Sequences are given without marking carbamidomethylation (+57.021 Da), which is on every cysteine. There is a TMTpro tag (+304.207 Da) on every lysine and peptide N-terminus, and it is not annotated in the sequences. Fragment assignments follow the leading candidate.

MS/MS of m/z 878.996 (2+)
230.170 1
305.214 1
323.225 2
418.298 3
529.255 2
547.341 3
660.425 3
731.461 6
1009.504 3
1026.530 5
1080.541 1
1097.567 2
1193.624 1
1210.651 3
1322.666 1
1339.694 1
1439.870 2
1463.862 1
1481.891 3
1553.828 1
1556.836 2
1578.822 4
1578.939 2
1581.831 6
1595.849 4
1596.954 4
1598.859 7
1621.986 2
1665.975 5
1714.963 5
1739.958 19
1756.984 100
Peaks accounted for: 529.26 -> y4, 1026.53 -> y8, 1097.57 -> y9 +A, 1210.65 -> y10 +I, 1339.69 -> y11 +E, 418.30 -> b1 +L, 547.34 -> b2 +E, 660.43 -> b3 +I, 731.46 -> b4 +A, 1481.89 -> b10, 1578.94 -> b11 +P, 1009.50 -> y8-NH3, 1080.54 -> y9-NH3, 1193.62 -> y10-NH3, 1322.67 -> y11-NH3, 1756.98 -> prec, 305.21 -> tag ion
Peptide: LEIAPPFRPRPC
Estimated probability: 99%
Modifications: only the fixed ones | Monoisotopic mass: 1755.9779 Da | Explained intensity: 68% | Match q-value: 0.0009 | Protein match: Protein kinase C gamma type (Prkcg, P63319) | Measured neutral mass: 1755.977 Da | Residues whose order the peaks leave open: P5-R8, P9-R10

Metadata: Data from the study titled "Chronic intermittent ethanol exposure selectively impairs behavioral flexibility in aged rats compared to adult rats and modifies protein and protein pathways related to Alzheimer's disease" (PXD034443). The origin of the sample is Rattus norvegicus. The sample: material: hippocampus; time: aged (70 weeks old at start); tmt mix: ethanol gavage and water gavage rats; fraction: 15. Protein cleavage by trypsin. The data come from Q Exactive HF.